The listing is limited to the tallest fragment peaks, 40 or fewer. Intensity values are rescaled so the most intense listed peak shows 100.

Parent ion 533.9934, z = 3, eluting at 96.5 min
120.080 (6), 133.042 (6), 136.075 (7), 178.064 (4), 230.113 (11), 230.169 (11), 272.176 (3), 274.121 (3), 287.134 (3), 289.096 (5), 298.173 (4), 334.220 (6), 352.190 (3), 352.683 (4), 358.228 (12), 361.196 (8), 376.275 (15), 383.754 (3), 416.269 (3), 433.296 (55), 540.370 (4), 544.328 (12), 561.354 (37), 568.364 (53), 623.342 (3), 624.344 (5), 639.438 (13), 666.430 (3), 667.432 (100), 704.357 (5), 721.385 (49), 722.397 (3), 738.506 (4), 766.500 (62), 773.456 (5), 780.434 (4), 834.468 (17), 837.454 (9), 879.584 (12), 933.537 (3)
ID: (+229.16)-GAPLVVIC(+57.02)QGK(+229.16)
Assignment confidence: firm
Modified residues: a TMT 6/10/11-plex tag on the N-terminus, carbamidomethylation on C8 and a TMT 6/10/11-plex tag on K11
Molecular formula: C66[13C]8H128N16[15N]2O18S
Error: -0.0 ppm
Intensity explained: 86%
Bond coverage: 8 of 10
Precursor neutral mass: 1598.958 Da
Residues the ladder does not order: G1-A2, P3-L4
Ion assignments:
y1 376.275
y2 433.296
y3 561.354
y4 721.385
y4^2+ 361.196
y5 834.468
y6 933.537
b2 358.228
b4 568.364
b5 667.432
b6 766.500
b7 879.584
y2-17 416.269
y3-17 544.328
y4-17 704.357
y4-17^2+ 352.683
a4 540.370
a5 639.438
a6 738.506
internal IC(+57.02) 274.121
internal C(+57.02)Q 289.096
C(cam) immonium 133.042
whole tag 230.169

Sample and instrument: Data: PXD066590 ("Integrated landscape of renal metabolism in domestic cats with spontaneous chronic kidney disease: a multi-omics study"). The sample analysed here came from Felis catus. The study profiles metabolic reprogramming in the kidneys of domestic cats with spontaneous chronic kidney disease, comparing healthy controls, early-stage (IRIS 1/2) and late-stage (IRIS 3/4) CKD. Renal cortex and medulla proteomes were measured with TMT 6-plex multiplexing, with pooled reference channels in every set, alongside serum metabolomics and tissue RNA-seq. Sample details: material: kidney cortex. Protein digestion was performed with trypsin. Mass spectrometer used: Orbitrap Fusion Lumos.